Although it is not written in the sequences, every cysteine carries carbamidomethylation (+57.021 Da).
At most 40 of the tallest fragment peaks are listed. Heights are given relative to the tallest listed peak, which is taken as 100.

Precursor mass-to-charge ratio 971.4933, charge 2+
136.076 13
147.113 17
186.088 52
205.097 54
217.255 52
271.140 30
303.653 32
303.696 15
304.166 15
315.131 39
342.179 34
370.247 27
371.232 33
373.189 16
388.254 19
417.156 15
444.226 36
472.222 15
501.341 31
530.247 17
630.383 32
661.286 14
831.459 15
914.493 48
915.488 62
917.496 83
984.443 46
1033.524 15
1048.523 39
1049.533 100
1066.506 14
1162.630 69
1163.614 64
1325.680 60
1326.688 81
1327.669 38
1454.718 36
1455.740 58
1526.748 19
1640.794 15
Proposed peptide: FGVNAEYLMSAEELQIK, probability 90%
Calculated monoisotopic mass: 1940.9554 Da | Error: +8.6 ppm | Share of listed intensity explained: 30% | Stretches of unproven order: F1-G2, N4-M9, S10-E12, Q15-I16
Peak identities: y1 147.113; y3 388.254; y4 501.341; y5 630.383; y8 917.496; b2 205.097; b3 304.166; y3-H2O 370.247; y3-NH3 371.232; b5-NH3 472.222; int. GVN 271.140; int. NAE 315.131; int. GVNA 342.179; imm(Y) 136.076

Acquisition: The sample derives from Streptococcus mutans serotype C. Sample details: material: cytoplasmic membrane; medium: Terleckyj defined medium; genotype: wild type. Proteins were proteolysed with trypsin. Spectrometer: Q Exactive HF.